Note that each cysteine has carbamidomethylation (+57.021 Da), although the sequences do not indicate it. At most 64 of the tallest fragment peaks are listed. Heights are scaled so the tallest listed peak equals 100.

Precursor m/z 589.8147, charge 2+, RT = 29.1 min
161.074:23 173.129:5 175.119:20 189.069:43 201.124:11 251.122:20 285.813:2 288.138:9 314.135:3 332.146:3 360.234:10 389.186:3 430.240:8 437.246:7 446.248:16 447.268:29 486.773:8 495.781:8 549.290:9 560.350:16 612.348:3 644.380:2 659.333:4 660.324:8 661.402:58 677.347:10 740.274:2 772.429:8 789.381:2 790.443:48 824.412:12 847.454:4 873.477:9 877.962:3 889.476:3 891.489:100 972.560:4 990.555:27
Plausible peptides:
#1 GMVTETISGKR, probability 0.99
Modifications: none
Monoisotopic mass: 1177.6125 Da
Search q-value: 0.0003
Neutral mass: 1177.615 Da
Residues the ladder does not order: G1-M2, G9-K10
Fragment matches:
161.074 23 a2
173.129 5 int(VT-CO)
175.119 20 y1
189.069 43 b2
201.124 11 int(VT)
251.122 20 ?
285.813 2 ?
288.138 9 b3
314.135 3 int(TET-H2O)
332.146 3 int(TET)
360.234 10 y3
389.186 3 b4
430.240 8 y4-NH3
437.246 7 y8-H2O^2
446.248 16 y8^2
447.268 29 y4
486.773 8 y9-H2O^2
495.781 8 y9^2
549.290 9 ?
560.350 16 y5
612.348 3 ?
644.380 2 ?
659.333 4 ?
660.324 8 ?
661.402 58 y6
677.347 10 ?
740.274 2 ?
772.429 8 y7-H2O
789.381 2 ?
790.443 48 y7
824.412 12 ?
847.454 4 ?
873.477 9 y8-H2O
877.962 3 ?
889.476 3 ?
891.489 100 y8
972.560 4 ?
990.555 27 y9

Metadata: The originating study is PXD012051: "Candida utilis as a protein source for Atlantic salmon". Sample: Salmo salar. Sample details: material: blood plasma. The enzyme used for digestion was trypsin. The data come from Q Exactive.